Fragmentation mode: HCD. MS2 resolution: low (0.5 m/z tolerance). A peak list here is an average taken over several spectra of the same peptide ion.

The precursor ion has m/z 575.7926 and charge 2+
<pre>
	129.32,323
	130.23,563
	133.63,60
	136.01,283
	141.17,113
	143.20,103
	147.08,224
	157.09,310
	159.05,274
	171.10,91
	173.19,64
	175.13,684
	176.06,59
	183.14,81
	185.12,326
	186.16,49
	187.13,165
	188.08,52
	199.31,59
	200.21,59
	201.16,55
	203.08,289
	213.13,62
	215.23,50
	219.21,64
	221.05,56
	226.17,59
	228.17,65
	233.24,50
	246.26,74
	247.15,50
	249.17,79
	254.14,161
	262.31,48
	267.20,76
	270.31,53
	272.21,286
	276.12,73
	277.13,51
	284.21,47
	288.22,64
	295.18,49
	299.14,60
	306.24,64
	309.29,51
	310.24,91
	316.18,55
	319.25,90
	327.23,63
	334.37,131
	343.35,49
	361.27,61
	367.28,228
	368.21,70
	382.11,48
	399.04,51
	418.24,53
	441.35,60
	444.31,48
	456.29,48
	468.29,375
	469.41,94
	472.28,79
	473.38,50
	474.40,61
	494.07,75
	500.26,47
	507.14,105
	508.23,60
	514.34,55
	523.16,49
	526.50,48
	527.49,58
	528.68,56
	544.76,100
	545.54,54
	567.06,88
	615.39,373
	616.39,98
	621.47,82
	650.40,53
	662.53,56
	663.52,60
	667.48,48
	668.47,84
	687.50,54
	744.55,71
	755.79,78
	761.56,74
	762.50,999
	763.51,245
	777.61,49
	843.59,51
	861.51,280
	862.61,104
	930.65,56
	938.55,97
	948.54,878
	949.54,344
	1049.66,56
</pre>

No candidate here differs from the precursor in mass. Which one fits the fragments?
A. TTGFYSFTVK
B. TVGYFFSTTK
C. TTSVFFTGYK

Candidate C, TTSVFFTGYK. Compare the matched b and y ions: 8 for A, 3 for B and 12 for C.

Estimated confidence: near certain, 99%
Fragment assignments: 136.01 [Imm-Y] | 147.08 [y(1)+] | 175.13 [a(2)+] | 185.12 [b(2)-H2O+] | 203.08 [b(2)+] | 272.21 [b(3)-H2O+] | 310.24 [y(2)+] | 361.27 [a(4)+] | 367.28 [y(3)+] | 368.21 [y(3)+ iso1] | 468.29 [y(4)+] | 469.41 [y(4)+ iso1] | 567.06 [precursor-H2O++] | 615.39 [y(5)+] | 616.39 [y(5)+ iso1] | 762.50 [y(6)+] | 763.51 [y(6)+ iso1] | 861.51 [y(7)+] | 862.61 [y(7)+ iso1] | 948.54 [y(8)+] | 949.54 [y(8)+ iso1] | 1049.66 [y(9)+]